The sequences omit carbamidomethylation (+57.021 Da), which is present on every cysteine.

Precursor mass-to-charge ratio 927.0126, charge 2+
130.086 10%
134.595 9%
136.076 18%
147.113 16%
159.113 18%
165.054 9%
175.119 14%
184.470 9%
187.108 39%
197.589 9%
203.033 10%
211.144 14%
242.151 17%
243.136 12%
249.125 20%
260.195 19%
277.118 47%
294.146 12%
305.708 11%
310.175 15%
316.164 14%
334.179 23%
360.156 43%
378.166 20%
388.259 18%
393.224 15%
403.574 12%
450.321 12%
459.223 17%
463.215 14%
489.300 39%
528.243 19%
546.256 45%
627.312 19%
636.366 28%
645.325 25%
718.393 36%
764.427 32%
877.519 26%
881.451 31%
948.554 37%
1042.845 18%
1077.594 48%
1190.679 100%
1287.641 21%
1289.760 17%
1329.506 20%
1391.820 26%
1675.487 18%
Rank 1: SVFETVLEALQFTQIK (99%)
Modified residues: none
Elemental formula: C86H137N19O26
Theoretical neutral mass: 1851.9982 Da
Precursor mass error: +6.7 ppm
Cleavages seen: 14 of 15
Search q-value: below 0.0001
Peaks accounted for:
- y10, 1190.679
- y9, 1077.594
- internal FE, 277.118
- b5-H2O, 546.256
- internal FET-H2O, 360.156
- b2, 187.108
- y4, 489.300
- y8, 948.554
- y6, 764.427
- y5, 636.366
- y7, 877.519
- b6-H2O, 645.325
- b3, 334.179
- internal FET, 378.166
- internal FT, 249.125
- y2, 260.195
- y3, 388.259
- a2, 159.113
- internal LQ, 242.151
- y11, 1289.760
- y1, 147.113
- b3-H2O, 316.164
- b4, 463.215
- internal LE, 243.136
- y1-NH3, 130.086

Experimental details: Enzyme: trypsin. Acquired with HCD fragmentation.